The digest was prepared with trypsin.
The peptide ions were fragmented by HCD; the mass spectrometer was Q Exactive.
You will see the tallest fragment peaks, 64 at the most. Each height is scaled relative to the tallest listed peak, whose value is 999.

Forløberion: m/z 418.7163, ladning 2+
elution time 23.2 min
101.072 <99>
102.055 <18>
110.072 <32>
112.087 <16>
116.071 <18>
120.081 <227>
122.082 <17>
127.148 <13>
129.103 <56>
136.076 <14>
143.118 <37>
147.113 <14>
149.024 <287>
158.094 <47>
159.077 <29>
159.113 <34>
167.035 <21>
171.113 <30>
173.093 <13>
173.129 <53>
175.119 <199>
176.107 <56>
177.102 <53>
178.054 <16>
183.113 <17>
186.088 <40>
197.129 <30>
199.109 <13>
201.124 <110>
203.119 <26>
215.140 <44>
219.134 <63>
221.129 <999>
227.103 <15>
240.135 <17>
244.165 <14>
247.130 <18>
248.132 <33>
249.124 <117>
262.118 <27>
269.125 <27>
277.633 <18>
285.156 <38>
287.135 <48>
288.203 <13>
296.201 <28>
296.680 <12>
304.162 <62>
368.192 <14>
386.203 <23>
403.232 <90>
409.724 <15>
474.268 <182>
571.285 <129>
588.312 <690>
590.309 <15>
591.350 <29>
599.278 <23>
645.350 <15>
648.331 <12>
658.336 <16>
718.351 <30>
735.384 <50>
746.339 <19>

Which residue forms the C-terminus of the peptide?
That is arginine (R).

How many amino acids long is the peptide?
7 residues long.

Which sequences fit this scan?
TFNAVER
Match confidence: 99%

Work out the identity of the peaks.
[(102.055, "imm E"), (112.087, "imm R-NH3"), (120.081, "imm F"), (143.118, "internal-AV-CO"), (158.094, "y1-NH3"), (171.113, "internal-AV"), (175.119, "y1"), (186.088, "internal-NA"), (221.129, "a2"), (249.124, "b2"), (262.118, "internal-FN"), (285.156, "internal-NAV"), (287.135, "y2-NH3"), (304.162, "y2"), (368.192, "y6^2"), (386.203, "y3-NH3"), (403.232, "y3"), (474.268, "y4"), (571.285, "y5-NH3"), (588.312, "y5"), (718.351, "y6-NH3"), (735.384, "y6")]

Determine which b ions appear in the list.
b2.

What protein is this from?
Chloride channel protein (Mp_3g25240, A0AAF6B4L8), residues 627 to 633 (not unique: other genes encoding it, 1).

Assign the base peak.
At m/z 221.129 the ion is a2, which denotes the first 2 residues (TF), charge 1+, minus CO.

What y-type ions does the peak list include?
y1, y2, y3, y4, y5 and y6.